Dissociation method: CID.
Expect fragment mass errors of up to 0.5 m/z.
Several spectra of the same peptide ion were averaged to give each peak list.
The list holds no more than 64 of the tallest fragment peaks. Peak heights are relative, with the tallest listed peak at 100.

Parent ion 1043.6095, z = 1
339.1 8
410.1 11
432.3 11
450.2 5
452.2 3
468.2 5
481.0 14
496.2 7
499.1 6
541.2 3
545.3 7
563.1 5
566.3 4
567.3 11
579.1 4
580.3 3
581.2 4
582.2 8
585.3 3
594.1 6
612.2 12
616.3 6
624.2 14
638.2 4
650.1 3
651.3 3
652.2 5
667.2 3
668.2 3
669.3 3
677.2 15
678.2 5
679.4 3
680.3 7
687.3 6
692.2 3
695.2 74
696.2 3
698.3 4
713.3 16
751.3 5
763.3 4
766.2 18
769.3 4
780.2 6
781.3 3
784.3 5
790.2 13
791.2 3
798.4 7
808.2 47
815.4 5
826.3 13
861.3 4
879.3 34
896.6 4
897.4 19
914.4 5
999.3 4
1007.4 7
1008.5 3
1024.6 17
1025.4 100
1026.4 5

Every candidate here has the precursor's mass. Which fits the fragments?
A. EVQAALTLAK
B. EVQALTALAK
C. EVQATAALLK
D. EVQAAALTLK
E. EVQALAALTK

Choice A, EVQAALTLAK. Looking at matched b and y ions, we get 11 for A, 8 for B, 6 for C, 8 for D and 8 for E.

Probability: 0.99
Peaks accounted for: 432.3: y4, 481.0: b5-H2O, 612.2: b6, 695.2: b7-H2O, 696.2: b7-H2O 13C, 713.3: b7, 808.2: b8-H2O, 826.3: b8, 879.3: b9-H2O, 897.4: b9, 1025.4: precursor-H2O